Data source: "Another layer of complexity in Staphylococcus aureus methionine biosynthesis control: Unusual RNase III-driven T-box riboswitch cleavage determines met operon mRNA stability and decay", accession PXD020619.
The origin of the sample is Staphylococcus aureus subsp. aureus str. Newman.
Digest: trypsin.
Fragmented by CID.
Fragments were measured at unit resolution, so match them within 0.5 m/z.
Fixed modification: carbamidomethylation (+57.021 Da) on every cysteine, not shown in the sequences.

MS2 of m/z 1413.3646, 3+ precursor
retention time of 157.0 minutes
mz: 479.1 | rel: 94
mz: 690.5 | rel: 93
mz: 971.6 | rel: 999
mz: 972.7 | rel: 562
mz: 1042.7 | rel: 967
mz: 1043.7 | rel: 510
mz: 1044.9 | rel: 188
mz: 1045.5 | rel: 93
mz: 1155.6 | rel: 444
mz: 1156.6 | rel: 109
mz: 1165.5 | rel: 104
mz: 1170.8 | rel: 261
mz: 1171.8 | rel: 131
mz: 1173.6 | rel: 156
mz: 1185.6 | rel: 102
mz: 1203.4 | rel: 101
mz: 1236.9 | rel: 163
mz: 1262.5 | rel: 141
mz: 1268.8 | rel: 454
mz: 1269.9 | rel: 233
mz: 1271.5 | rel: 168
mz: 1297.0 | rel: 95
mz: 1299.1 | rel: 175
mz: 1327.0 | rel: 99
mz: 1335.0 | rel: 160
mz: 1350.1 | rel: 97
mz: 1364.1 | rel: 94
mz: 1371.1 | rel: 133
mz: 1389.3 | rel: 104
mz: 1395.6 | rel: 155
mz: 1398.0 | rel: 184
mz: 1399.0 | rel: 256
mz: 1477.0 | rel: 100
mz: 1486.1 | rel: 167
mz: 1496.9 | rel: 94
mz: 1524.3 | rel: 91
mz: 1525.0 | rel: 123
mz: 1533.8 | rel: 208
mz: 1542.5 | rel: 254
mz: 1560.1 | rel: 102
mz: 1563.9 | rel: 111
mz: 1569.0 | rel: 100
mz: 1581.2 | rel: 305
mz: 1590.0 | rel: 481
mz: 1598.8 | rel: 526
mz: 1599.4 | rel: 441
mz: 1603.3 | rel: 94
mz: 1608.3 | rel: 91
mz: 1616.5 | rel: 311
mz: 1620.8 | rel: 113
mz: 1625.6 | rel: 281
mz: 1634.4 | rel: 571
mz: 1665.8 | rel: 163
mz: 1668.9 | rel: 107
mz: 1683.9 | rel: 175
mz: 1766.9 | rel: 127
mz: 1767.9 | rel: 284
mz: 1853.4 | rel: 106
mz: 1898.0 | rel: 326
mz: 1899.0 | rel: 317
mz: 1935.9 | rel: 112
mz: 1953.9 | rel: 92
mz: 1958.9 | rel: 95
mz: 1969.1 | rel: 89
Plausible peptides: {"TTDVTGVVHLPEGTEMVMPGDN(deam)VEMTVELIAPIAIEDGTR": 0.65, "TTDVTGVVHLPEGTEMVMPGDNVEMTVELIAPIAIEDGTR selected as M+1": 0.05, "anything else": 0.30}
The 1 Da shift has two readings: isotope or deamidation.
Assignments for the leading candidate:
mz: 479.1 | rel: 94 | ann: none
mz: 690.5 | rel: 93 | ann: y6
mz: 971.6 | rel: 999 | ann: y9
mz: 972.7 | rel: 562 | ann: y9 isotope
mz: 1042.7 | rel: 967 | ann: y10
mz: 1043.7 | rel: 510 | ann: y10 isotope
mz: 1044.9 | rel: 188 | ann: none
mz: 1045.5 | rel: 93 | ann: none
mz: 1155.6 | rel: 444 | ann: y11
mz: 1156.6 | rel: 109 | ann: y11 isotope
mz: 1165.5 | rel: 104 | ann: none
mz: 1170.8 | rel: 261 | ann: none
mz: 1171.8 | rel: 131 | ann: none
mz: 1173.6 | rel: 156 | ann: none
mz: 1185.6 | rel: 102 | ann: none
mz: 1203.4 | rel: 101 | ann: none
mz: 1236.9 | rel: 163 | ann: y23^2
mz: 1262.5 | rel: 141 | ann: none
mz: 1268.8 | rel: 454 | ann: y12
mz: 1269.9 | rel: 233 | ann: y12 isotope
mz: 1271.5 | rel: 168 | ann: none
mz: 1297.0 | rel: 95 | ann: none
mz: 1299.1 | rel: 175 | ann: none
mz: 1327.0 | rel: 99 | ann: none
mz: 1335.0 | rel: 160 | ann: none
mz: 1350.1 | rel: 97 | ann: none
mz: 1364.1 | rel: 94 | ann: none
mz: 1371.1 | rel: 133 | ann: none
mz: 1389.3 | rel: 104 | ann: none
mz: 1395.6 | rel: 155 | ann: none
mz: 1398.0 | rel: 184 | ann: y13
mz: 1399.0 | rel: 256 | ann: none
mz: 1477.0 | rel: 100 | ann: b28-H2O^2
mz: 1486.1 | rel: 167 | ann: b28^2
mz: 1496.9 | rel: 94 | ann: y14
mz: 1524.3 | rel: 91 | ann: none
mz: 1525.0 | rel: 123 | ann: none
mz: 1533.8 | rel: 208 | ann: none
mz: 1542.5 | rel: 254 | ann: b29^2
mz: 1560.1 | rel: 102 | ann: y29^2
mz: 1563.9 | rel: 111 | ann: none
mz: 1569.0 | rel: 100 | ann: none
mz: 1581.2 | rel: 305 | ann: none
mz: 1590.0 | rel: 481 | ann: b30-H2O^2
mz: 1598.8 | rel: 526 | ann: b30^2
mz: 1599.4 | rel: 441 | ann: none
mz: 1603.3 | rel: 94 | ann: none
mz: 1608.3 | rel: 91 | ann: y30^2
mz: 1616.5 | rel: 311 | ann: none
mz: 1620.8 | rel: 113 | ann: none
mz: 1625.6 | rel: 281 | ann: b31-H2O^2
mz: 1634.4 | rel: 571 | ann: b31^2
mz: 1665.8 | rel: 163 | ann: none
mz: 1668.9 | rel: 107 | ann: none
mz: 1683.9 | rel: 175 | ann: none
mz: 1766.9 | rel: 127 | ann: b17
mz: 1767.9 | rel: 284 | ann: none
mz: 1853.4 | rel: 106 | ann: none
mz: 1898.0 | rel: 326 | ann: b18
mz: 1899.0 | rel: 317 | ann: b18 isotope
mz: 1935.9 | rel: 112 | ann: none
mz: 1953.9 | rel: 92 | ann: b37^2
mz: 1958.9 | rel: 95 | ann: none
mz: 1969.1 | rel: 89 | ann: none